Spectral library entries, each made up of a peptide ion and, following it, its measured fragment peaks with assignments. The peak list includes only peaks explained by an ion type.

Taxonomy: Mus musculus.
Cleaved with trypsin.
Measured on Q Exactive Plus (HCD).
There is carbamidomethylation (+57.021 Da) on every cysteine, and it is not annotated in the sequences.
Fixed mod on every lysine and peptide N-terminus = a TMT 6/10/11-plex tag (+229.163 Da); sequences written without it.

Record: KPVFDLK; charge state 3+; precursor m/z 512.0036
120.081 103 imm. F
230.169 999 cleaved tag
294.217 263 b1 2+
342.743 35 b2 2+
376.274 349 y1
392.276 124 b3 2+
459.222 59 internal-PVFD
465.811 45 b4 2+
489.358 413 y2
523.324 399 b5 2+
559.431 47 a1
579.865 27 b6 2+
587.426 128 b1
604.384 115 y3
751.451 143 y4
947.571 308 y6
1045.636 42 b5
Probability: 99%

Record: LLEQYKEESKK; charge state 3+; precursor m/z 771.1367
101.071 32 imm. Q
136.075 123 imm. Y
230.169 999 cleaved tag
315.258 95 a1
343.253 198 b1
376.274 211 y1
410.783 61 y3 2+
456.337 63 b2
475.307 36 y4 2+
585.378 91 b3
713.436 58 b4
746.423 43 b8 2+
765.134 38 p-H2O 3+
820.563 59 y3
855.012 34 y8-H2O 2+
864.012 41 y8 2+
928.530 53 y9 2+
985.077 78 y10 2+
Probability: 99%

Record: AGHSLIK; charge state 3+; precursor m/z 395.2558
110.071 683 imm. H
173.128 268 internal-SL-CO
201.123 57 internal-SL
225.097 19 internal-HS
230.169 591 cleaved tag
248.146 696 b3 2+
282.657 547 b4-H2O 2+
291.662 616 b4 2+
330.233 246 a2
339.199 60 b5-H2O 2+
358.227 647 b2
376.274 896 y1
389.253 83 p-H2O 3+
467.291 129 a3
489.358 999 y2
495.286 330 b3
554.323 22 a4
564.308 119 b4-H2O
582.317 171 b4
602.442 183 y3
677.390 17 b5-H2O
689.474 105 y4
695.400 16 b5
Probability: 95%

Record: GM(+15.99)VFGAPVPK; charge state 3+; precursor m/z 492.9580
120.081 306 imm. F
169.096 19 internal-AP
169.133 352 internal-PV-CO
197.128 89 internal-PV
230.169 363 cleaved tag
237.167 199 y2 2+
287.191 36 b1
370.227 48 b2-CH4SO
376.274 317 y1
434.225 137 b2
469.295 57 b3-CH4SO
473.327 999 y2
505.298 63 a3
533.294 165 b3
572.395 25 y3
616.362 61 b4-CH4SO
669.447 58 y4
673.384 179 b5-CH4SO
680.361 44 b4
737.382 207 b5
744.420 91 b6-CH4SO
780.425 64 a6
808.418 159 b6
Probability: 99%